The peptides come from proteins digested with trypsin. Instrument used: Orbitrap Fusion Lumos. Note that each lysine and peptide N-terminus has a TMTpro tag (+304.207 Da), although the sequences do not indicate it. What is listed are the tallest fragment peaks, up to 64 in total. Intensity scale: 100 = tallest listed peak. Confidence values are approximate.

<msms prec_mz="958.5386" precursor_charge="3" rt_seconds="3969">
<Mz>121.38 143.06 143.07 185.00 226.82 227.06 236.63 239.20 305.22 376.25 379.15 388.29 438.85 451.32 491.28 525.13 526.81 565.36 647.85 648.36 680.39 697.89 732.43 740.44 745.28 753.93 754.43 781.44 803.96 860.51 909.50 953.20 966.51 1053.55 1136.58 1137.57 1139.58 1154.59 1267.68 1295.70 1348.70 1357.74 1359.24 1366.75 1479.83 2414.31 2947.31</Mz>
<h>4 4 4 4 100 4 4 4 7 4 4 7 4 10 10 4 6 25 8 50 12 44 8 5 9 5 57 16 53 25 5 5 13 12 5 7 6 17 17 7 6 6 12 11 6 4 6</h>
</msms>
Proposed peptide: ADEKGADVLVLTSGQTDNK
P(correct): 99%
PTMs: only the fixed ones | Formula: C105[13C]21H212N26[15N]6O42 | Cleavages seen: 15 of 18
What each peak is: tag ion = 305.22, b1 = 376.25, y1 = 451.32, b2 = 491.28, b4(2+) = 526.81, y2 = 565.36, b7(2+) = 648.36, y3 = 680.39, b8(2+) = 697.89, b9(2+) = 754.43, y4 = 781.44, b10(2+) = 803.96, b11(2+) = 860.51, y5 = 909.50, y6 = 966.51, y7 = 1053.55, y8-18 = 1136.58, y8-17 = 1137.57, y8 = 1154.59, y9 = 1267.68, b7 = 1295.70, y10 = 1366.75, y11 = 1479.83